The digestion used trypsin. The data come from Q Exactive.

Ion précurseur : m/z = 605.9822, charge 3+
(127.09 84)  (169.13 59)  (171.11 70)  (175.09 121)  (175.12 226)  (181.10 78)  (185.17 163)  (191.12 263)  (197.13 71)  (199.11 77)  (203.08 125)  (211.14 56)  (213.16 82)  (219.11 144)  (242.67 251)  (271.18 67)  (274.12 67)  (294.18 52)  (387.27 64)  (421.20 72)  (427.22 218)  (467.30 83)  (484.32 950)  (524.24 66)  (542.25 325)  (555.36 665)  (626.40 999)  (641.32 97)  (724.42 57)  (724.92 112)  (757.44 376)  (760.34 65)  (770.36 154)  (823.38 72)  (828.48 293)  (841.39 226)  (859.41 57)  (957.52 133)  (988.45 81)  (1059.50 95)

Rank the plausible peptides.
1. FAPTLDDVEAMAAPVLR [99%]

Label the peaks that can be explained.
mz,ion
169.13,internal PV-CO
171.11,internal PT-CO
175.09,internal AM-CO
175.12,y1
181.10,internal PT-H2O
185.17,internal VL-CO
191.12,a2
197.13,internal PV
199.11,internal PT
203.08,internal AM
213.16,internal VL
219.11,b2
242.67,y4²⁺
271.18,y2-NH3
274.12,internal AMA
387.27,y3
427.22,internal PTLD
467.30,y4-NH3
484.32,y4
542.25,internal PTLDD
555.36,y5
626.40,y6
641.32,internal PTLDDV
757.44,y7
828.48,y8
957.52,y9
1059.50,b10

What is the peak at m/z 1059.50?
The ion b10 gives the peak at m/z 1059.50; it corresponds to the first 10 residues (FAPTLDDVEA), charge 1+.